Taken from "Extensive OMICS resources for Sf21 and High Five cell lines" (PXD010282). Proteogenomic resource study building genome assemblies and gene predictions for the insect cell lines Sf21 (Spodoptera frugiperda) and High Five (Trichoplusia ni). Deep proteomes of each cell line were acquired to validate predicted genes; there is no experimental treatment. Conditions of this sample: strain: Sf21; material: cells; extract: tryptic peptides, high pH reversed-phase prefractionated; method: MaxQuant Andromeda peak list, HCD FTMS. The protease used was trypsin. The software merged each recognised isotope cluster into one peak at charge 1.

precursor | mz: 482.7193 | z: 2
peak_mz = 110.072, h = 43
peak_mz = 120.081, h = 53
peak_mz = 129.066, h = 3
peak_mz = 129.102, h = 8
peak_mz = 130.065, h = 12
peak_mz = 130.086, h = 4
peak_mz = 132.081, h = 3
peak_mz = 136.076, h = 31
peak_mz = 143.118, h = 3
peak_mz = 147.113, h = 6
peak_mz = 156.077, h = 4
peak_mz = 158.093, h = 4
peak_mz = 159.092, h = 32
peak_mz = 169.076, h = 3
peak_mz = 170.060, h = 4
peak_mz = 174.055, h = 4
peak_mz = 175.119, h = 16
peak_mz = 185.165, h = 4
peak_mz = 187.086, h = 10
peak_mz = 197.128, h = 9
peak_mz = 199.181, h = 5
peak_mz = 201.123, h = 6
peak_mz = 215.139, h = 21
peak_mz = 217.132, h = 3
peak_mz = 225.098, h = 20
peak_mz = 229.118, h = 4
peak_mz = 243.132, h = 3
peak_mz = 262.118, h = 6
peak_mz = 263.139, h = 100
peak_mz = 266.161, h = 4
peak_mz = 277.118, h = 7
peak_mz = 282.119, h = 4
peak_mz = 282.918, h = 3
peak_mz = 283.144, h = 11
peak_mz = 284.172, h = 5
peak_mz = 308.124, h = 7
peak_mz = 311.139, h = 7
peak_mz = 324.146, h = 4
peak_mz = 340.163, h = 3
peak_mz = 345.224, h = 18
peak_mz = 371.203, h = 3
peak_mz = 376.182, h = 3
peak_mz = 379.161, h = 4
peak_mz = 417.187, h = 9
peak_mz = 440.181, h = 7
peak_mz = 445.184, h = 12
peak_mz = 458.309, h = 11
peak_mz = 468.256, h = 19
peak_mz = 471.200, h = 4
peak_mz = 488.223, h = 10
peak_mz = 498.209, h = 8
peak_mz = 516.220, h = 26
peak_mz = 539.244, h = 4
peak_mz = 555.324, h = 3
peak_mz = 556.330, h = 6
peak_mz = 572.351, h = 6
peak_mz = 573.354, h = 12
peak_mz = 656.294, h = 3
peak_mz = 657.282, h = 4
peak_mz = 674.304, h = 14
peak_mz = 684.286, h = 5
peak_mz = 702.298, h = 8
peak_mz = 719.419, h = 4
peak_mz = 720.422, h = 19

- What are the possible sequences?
  #1 HSGYAWPF 0.95

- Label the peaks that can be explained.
  263.14: y2, 225.10: b2, 282.12: b3, 445.18: b4, 516.22: b5, 702.30: b6, 498.21: b5-H2O, 684.29: b6-H2O, 417.19: a4, 488.22: a5, 674.30: a6, 308.12: int SGY, 379.16: int SGYA, 110.07: imm. H, 120.08: imm. F, 136.08: imm. Y, 159.09: imm. W

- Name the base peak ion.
  You are looking at y2 at m/z 263.139, which corresponds to the last 2 residues (PF), charge 1+.

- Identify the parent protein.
  Bromodomain-containing protein 3 isoform X1 (LOC118262292, A0A9R0EEM2, Spodoptera frugiperda), residues 388 to 395 (other genes whose proteins hold it: 3).

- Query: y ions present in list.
  y2.

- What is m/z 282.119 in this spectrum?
  Peak at m/z 282.119, assigned b3: the first 3 residues (HSG), charge 1+.